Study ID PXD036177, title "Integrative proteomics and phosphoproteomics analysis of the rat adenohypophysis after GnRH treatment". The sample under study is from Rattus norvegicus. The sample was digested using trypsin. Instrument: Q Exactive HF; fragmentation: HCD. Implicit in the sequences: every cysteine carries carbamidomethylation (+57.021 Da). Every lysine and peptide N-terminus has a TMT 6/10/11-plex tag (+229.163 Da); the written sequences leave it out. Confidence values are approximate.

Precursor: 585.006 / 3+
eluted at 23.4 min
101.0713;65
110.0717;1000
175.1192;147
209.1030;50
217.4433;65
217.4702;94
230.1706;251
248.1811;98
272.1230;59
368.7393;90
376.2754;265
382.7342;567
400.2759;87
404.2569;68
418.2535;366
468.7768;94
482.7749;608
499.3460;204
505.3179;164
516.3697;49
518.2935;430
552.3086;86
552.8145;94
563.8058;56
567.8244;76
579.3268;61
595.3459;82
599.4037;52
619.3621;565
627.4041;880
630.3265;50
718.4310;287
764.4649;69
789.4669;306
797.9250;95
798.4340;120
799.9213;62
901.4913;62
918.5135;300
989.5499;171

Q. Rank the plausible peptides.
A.
* GLVQHAEAVNEK, 99%

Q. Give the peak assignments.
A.
mz,ion
110.0717,immonium H
627.4041,b4+
482.7749,b7++
382.7342,b5++
619.3621,y3+
518.2935,b8++
418.2535,b6++
789.4669,y5+
918.5135,y6+
718.4310,y4+
376.2754,y1+
230.1706,cleaved tag
499.3460,b3+
989.5499,y7+
505.3179,y2+
400.2759,b2+
567.8244,b9++
764.4649,b5+
101.0713,immonium Q
901.4913,y6-NH3+
579.3268,p-NH3+++
272.1230,internal AEA
563.8058,y8++
209.1030,internal HA

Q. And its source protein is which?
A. Laminin subunit alpha 2 (Lama2, A0A8I5ZPP7), residues 1771 to 1782 (shared; other genes: 1).

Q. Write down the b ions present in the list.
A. b2, b3, b4, b5, b6, b7, b8 and b9.

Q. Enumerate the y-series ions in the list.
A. y1, y2, y3, y4, y5, y6, y7 and y8.

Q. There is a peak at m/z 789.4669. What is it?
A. The peak at m/z 789.4669 is y5+: the last 5 residues (AVNEK), charge 1+.